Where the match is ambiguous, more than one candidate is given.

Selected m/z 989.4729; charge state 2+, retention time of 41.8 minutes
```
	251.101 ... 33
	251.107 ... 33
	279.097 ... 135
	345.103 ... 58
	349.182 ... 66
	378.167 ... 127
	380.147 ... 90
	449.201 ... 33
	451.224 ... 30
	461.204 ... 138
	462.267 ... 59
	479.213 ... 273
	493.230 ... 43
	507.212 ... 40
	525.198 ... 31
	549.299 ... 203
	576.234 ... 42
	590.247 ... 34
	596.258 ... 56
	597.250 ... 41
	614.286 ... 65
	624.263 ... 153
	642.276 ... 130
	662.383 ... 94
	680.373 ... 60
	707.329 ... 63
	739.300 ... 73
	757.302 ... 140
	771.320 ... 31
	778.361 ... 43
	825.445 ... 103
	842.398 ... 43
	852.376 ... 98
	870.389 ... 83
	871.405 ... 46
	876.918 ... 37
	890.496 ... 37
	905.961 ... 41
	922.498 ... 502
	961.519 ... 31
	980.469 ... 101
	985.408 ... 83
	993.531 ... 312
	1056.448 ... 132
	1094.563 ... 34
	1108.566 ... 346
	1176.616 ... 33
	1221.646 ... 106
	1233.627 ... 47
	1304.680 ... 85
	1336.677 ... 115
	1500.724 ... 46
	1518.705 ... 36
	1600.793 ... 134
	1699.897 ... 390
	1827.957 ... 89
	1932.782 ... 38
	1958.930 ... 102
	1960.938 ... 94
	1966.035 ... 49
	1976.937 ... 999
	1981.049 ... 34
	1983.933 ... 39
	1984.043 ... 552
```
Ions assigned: a2 251.10, b2 279.10, y3 349.18, b3 378.17, int TYD 380.15, b4-H2O 461.20, y4 462.27, b4 479.21, int TYDI 493.23, y5 549.30, a5 614.29, b5-H2O 624.26, b5 642.28, y6 662.38, b6-H2O 739.30, b6 757.30, y7 825.45, b7-H2O 852.38, b7 870.39, y8 922.50, precursor-H2O++ 980.47, b8 985.41, y9 993.53, b9 1056.45, y10 1108.57, y11 1221.65, y12 1336.68, y14 1600.79
Top candidate: YDVTYDIDAPYLSLSSR [very high]
Modifications: none; Elemental formula: C89H132N20O31; Precursor error: -2.8 ppm; Matched intensity: 53%; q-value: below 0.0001; Precursor neutral mass: 1976.931 Da; Stretches of unproven order: Y1-D2, S15-R17

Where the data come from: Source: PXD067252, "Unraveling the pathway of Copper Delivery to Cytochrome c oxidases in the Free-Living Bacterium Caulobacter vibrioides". Sample: Caulobacter vibrioides NA1000. Conditions of this sample: strain: NA1000; material: whole cells. Protein digestion was performed with trypsin. Instrument: timsTOF Pro.